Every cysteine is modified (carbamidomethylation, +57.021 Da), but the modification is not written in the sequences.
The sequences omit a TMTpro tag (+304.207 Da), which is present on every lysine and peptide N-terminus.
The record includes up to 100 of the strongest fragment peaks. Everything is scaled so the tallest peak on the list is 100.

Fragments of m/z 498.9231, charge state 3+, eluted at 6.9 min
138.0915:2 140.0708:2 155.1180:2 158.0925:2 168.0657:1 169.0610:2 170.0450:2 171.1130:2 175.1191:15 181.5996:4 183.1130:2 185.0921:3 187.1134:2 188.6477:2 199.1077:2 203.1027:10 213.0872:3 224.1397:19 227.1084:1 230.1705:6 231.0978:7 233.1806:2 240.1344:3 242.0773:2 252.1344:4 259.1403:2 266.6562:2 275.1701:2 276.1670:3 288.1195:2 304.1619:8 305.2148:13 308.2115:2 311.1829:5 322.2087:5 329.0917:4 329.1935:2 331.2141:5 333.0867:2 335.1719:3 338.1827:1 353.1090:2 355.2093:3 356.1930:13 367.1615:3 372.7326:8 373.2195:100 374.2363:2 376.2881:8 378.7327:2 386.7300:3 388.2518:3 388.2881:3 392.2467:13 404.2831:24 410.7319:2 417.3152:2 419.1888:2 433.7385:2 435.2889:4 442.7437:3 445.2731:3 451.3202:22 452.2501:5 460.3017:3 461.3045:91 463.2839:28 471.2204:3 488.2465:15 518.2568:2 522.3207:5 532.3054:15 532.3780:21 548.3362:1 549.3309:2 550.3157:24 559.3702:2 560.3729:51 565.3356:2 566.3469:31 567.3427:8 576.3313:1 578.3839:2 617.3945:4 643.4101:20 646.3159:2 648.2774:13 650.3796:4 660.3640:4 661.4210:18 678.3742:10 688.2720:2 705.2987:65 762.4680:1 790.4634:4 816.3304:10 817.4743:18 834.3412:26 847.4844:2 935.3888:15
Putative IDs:
#1 VGVTEGCDPTR, 0.99
PTMs: only the fixed ones
Molecular formula: C55[13C]7H104N16[15N]2O22S
Theoretical neutral mass: 1493.7469 Da
Bond coverage: 10 of 10
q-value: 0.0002
Source protein: Filamin-C (Flnc, Q8VHX6)
Protein's organism: Mus musculus
Stretches of unproven order: none
Peaks accounted for: 175.1191 = y1 | 276.1670 = y2 | 373.2195 = y3 | 187.1134 = y3++ | 488.2465 = y4 | 648.2774 = y5 | 705.2987 = y6 | 834.3412 = y7 | 935.3888 = y8 | 404.2831 = b1 | 461.3045 = b2 | 560.3729 = b3 | 661.4210 = b4 | 790.4634 = b5 | 847.4844 = b6 | 158.0925 = y1-NH3 | 259.1403 = y2-NH3 | 355.2093 = y3-H2O | 356.1930 = y3-NH3 | 471.2204 = y4-NH3 | 688.2720 = y6-NH3 | 816.3304 = y7-H2O | 643.4101 = b4-H2O | 376.2881 = a1 | 532.3780 = a3 | 762.4680 = a5 | 171.1130 = PT-CO internal | 185.0921 = DP-CO internal | 199.1077 = PT internal | 203.1027 = TE-CO internal | 213.0872 = DP internal | 231.0978 = TE internal | 288.1195 = TEG internal | 333.0867 = GCD internal | 305.2148 = intact tag

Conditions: The material is from Mus musculus. Sample details: multiplex: pooled TMTpro-16plex channels of mixed experimental conditions. The protease used was trypsin. The instrument in this experiment was Orbitrap Eclipse; ions were fragmented by HCD.